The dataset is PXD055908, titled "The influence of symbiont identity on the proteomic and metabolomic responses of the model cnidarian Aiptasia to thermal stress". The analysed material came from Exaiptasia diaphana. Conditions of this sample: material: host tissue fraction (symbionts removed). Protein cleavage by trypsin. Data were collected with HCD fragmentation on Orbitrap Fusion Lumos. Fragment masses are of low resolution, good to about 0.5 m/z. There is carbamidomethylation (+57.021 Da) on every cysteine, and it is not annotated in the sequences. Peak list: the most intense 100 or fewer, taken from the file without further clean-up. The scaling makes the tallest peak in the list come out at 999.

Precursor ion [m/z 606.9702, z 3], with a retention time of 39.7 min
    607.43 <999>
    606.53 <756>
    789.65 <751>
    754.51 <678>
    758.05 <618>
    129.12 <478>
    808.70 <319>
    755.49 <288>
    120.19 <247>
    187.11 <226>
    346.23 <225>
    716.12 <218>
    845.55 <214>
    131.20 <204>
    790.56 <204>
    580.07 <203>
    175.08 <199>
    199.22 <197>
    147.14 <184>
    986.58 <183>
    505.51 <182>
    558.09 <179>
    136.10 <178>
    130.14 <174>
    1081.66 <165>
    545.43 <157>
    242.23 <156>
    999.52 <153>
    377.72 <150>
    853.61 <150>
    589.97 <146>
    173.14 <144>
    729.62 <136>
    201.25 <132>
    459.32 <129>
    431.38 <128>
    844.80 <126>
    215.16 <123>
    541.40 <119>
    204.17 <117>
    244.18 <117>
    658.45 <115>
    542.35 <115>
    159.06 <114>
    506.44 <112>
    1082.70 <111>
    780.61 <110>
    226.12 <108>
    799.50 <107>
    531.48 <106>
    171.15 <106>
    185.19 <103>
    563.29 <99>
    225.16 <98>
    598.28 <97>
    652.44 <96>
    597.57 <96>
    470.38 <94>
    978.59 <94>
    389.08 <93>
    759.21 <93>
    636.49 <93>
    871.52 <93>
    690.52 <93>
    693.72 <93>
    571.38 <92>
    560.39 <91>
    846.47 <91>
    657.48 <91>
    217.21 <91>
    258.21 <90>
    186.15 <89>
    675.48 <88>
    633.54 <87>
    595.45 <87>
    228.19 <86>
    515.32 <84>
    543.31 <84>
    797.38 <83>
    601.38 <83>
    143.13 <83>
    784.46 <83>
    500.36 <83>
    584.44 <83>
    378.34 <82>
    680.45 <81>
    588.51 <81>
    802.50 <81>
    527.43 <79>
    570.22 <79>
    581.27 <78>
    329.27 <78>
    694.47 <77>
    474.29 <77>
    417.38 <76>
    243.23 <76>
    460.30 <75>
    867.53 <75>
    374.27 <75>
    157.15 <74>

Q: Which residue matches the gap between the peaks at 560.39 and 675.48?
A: Taking the difference yields 115.09, in agreement with aspartate (D), residue mass 115.03.

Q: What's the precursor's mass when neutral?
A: 1817.889 Da, which is the difference m/z − 1.00728 multiplied by 3.

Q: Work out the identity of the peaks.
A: 147.14 is y_1, 204.17 is y_2, 374.27 is y_4, 431.38 is y_5, 560.39 is y_6, 675.48 is y_7, 680.45 is y_14^2+, 716.12 is y_15^2+, 789.65 is y_16^2+, 853.61 is y_17^2+, 242.23 is b_2, 389.08 is b_3, 515.32 is b_10^2+, 808.70 is b_16^2+, 129.12 is y_1-H2O, 120.19 is Imm-F

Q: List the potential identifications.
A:
- LQFALRGEGGDDEGGLGK (prob. 99%)

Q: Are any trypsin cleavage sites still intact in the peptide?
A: The enzyme failed to cut after R6, giving a count of 1.

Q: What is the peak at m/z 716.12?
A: The annotation at m/z 716.12 is y_15^2+, which stands for the last 15 residues (ALRGEGGDDEGGLGK), charge 2+.